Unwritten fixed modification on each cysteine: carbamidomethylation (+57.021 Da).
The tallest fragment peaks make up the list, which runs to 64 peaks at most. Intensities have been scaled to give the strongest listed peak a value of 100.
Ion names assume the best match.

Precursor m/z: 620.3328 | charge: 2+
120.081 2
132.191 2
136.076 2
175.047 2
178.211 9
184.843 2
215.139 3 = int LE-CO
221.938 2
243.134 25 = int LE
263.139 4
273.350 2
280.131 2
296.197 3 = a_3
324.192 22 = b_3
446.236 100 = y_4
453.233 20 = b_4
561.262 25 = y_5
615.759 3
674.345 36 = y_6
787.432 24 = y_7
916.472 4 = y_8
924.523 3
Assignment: [-17.0265]-QVLEILDPSSR
ID confidence: almost certain, 99%
PTMs: cyclisation to pyroglutamate on the N-terminus | Source protein: DnaJ homolog subfamily C member 10 (LOC113497229, A0A7E5VWJ3) | Position in protein: 1117-1127 | Precursor neutral mass: 1238.651 Da

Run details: The study covers Spodoptera frugiperda and Trichoplusia ni. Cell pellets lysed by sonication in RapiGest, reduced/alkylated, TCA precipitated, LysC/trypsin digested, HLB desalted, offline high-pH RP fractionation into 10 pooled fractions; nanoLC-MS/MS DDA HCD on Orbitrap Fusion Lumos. Experimental condition: strain: High Five; material: cells; extract: tryptic peptides, high pH reversed-phase prefractionated; method: MaxQuant Andromeda peak list, HCD FTMS. Digest: trypsin. The peak lists were processed by MaxQuant, which moves fragments of known charge to their 1+ m/z.